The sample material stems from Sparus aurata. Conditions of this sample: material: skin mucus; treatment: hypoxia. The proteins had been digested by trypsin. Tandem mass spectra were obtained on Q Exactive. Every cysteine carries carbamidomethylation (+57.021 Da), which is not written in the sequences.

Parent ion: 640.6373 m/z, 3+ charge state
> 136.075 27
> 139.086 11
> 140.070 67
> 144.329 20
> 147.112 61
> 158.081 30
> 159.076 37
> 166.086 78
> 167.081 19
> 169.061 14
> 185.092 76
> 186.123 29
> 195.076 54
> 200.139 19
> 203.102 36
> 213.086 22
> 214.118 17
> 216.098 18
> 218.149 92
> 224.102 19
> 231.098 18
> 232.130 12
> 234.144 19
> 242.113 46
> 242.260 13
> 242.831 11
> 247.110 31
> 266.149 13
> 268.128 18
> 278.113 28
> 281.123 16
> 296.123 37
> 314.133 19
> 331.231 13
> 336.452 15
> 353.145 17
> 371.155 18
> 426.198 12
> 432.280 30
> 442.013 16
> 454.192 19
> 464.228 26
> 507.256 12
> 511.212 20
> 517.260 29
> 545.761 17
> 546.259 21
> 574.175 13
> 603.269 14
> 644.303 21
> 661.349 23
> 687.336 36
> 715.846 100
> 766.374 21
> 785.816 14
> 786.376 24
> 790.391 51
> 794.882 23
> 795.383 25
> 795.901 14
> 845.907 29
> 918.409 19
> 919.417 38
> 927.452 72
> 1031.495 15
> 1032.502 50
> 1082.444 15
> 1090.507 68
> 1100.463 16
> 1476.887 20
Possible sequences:
* ETTGTGPSVYHENDTIAK [secure, 99%]
Modifications: none
Formula: C81H126N22O32
Precursor error: -0.4 ppm
Cleavages seen: 13 of 17
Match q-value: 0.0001
Protein's organism: Sparus aurata
Precursor neutral mass: 1918.890 Da
What each peak is: 147.11 y1 | 218.15 y2 | 331.23 y3 | 432.28 y4 | 661.35 y6 | 790.39 y7 | 927.45 y8 | 464.23 y8^2+ | 1090.51 y9 | 545.76 y9^2+ | 687.34 y12^2+ | 715.85 y13^2+ | 766.37 y14^2+ | 794.88 y15^2+ | 231.10 b2 | 200.14 y2-H2O | 786.38 y15-NH3^2+ | 213.09 b2-H2O | 314.13 b3-H2O | 371.16 b4-H2O | 203.10 a2 | 216.10 internal GTG | 224.10 internal GPS-H2O | 242.11 internal GPS | 136.08 immonium Y | 546.26 y9^2+ iso1 | 795.38 y15^2+ iso1